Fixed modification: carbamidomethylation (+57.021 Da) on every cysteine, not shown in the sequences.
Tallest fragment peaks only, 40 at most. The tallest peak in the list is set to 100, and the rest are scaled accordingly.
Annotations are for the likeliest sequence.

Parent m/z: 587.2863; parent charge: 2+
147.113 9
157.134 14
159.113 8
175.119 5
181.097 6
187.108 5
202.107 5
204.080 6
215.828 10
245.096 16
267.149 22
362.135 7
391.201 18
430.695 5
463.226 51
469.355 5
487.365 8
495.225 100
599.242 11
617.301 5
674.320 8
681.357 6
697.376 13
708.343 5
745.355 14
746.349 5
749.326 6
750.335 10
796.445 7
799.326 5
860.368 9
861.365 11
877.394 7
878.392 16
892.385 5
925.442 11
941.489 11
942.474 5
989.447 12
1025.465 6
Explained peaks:
y1 +K 147.11
y3 +PM(ox) 391.20
y5 +PE 617.30
y6 +G 674.32
y7 +A 745.36
y8 +M(ox) 892.39
y9 +P 989.45
y9^2 495.23
y7-CH4SO 681.36
y9-CH4SO 925.44
y9-CH4SO^2 463.23
a2 157.13
Putative IDs:
- ALPM(ox)AGPEPM(ox)K (firm)
Theoretical neutral mass: 1172.5570 Da | Mass error: +0.9 ppm | Share of listed intensity explained: 52% | Cleavages seen: 7 of 10 | Residues the ladder does not order: A1-L2, P7-E8, P9-M10

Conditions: The sample was prepared from Bos taurus. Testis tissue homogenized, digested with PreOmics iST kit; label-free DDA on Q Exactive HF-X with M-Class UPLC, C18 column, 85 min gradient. Sample conditions: material: testes parenchyma. Proteins were cut into peptides with trypsin. Fragmentation technique: HCD.